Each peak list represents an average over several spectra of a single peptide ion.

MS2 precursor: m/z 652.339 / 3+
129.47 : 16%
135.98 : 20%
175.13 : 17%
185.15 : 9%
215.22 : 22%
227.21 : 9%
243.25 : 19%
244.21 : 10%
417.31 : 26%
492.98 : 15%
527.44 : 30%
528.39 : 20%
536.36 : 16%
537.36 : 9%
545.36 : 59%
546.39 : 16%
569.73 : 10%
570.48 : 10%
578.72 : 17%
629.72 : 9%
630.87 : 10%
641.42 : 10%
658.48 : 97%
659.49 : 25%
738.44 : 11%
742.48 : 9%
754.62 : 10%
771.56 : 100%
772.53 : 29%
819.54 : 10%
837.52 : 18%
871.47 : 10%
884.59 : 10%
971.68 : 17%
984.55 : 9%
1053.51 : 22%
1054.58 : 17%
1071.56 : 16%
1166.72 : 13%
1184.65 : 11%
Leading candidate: LEEQHTVM[+15.9949]SLLLQNQR 0.99
Formula: C82H139N25O28S | Calculated mass: 1953.9942 Da | Stretches of unproven order: L1-E2, E3-T6, N14-Q15
Explained peaks: 175.13 (y1) | 215.22 (a2) | 243.25 (b2) | 417.31 (y3) | 492.98 (b8²⁺) | 527.44 (b9-H2O²⁺ or y4-H2O) | 536.36 (b9²⁺) | 545.36 (y4) | 546.39 (y4 iso1) | 641.42 (y5-NH3) | 658.48 (y5) | 659.49 (y5 iso1) | 738.44 (b6) | 771.56 (y6) | 772.53 (y6 iso1) | 819.54 (b7-H2O) | 837.52 (b7) | 884.59 (y7) | 971.68 (y8) | 984.55 (b8) | 1053.51 (b9-H2O) | 1054.58 (b9-H2O iso1) | 1071.56 (b9) | 1184.65 (b10)

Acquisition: Source organism: Zea mays. Fragmentation was carried out by HCD. The fragment scans are low resolution (about ±0.5 m/z).